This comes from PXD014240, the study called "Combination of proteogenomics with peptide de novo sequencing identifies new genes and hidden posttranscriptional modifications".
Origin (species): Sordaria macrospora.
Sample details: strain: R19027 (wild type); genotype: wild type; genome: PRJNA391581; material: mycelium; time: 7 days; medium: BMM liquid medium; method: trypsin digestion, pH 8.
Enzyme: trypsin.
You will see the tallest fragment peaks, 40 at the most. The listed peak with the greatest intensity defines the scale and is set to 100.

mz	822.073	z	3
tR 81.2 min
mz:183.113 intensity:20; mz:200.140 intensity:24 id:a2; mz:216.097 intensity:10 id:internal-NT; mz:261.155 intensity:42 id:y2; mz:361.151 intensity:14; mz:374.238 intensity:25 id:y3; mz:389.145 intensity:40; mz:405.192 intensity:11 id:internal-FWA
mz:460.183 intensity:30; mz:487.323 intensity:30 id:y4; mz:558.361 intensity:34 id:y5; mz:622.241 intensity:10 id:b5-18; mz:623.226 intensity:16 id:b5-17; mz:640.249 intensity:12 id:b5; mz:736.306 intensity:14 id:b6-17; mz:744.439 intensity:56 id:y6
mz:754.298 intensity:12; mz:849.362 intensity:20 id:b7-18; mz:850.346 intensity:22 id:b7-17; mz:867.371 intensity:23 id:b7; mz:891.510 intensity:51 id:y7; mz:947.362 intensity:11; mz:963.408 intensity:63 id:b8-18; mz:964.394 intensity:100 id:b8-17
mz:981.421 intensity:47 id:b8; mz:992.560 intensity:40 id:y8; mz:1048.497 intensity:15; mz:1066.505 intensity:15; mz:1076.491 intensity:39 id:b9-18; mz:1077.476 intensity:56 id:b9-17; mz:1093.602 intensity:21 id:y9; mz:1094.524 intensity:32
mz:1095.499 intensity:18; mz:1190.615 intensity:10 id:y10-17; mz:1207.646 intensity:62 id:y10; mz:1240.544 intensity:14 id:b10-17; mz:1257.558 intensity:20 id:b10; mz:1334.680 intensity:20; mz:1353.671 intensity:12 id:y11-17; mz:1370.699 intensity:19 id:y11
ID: QVDC(cam)HINNLYNTTFWALINK, probability 0.99
Mods: carbamidomethylation on C4
Theoretical neutral mass: 2463.2005 Da
Share of listed intensity explained: 80%
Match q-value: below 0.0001
Protein match: tRNA(His) guanylyltransferase (SMACR_05003, A0A8S9A307)
Location: 150-169
Protein's organism: Sordaria macrospora